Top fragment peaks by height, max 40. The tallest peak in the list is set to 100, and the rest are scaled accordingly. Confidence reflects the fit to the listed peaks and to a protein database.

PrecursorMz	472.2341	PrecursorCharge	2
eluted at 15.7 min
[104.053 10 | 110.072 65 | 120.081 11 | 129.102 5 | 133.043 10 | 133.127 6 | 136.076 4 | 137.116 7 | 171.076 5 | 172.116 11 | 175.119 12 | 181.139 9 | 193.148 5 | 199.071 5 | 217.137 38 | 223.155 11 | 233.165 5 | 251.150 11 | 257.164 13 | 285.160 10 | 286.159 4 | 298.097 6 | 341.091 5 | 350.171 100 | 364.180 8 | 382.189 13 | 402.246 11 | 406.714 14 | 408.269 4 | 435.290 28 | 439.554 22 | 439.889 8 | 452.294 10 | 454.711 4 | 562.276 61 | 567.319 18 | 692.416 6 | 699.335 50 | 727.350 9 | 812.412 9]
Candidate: MLHC[+57.0215]VQR
Reliability: near certain
Mods: carbamidomethylation on C4; Theoretical neutral mass: 942.4528 Da; Precursor mass error: +0.9 ppm; Bonds covered: 5 of 6; Measured neutral mass: 942.454 Da; Residues the ladder does not order: V5-Q6
Fragment matches: 104.053 M immonium | 110.072 H immonium | 133.043 C(cam) immonium | 175.119 y1 | 217.137 a2 | 223.155 LH-CO internal | 251.150 LH internal | 298.097 HC[+57.0215] internal | 350.171 y5++ | 364.180 b3-H2O | 382.189 b3 | 402.246 y3 | 406.714 y6++ | 562.276 y4 | 699.335 y5 | 812.412 y6

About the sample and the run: In terms of species, the sample is from Homo sapiens. Sample conditions: extract: whole proteome; method: triplex SILAC (light/medium/heavy), basic reversed-phase fractionation, Q Exactive; silac mix: light DMSO, medium lenalidomide 1 uM, heavy lenalidomide 10 uM; fraction: 01. Protease: trypsin. Ions fragmented via HCD.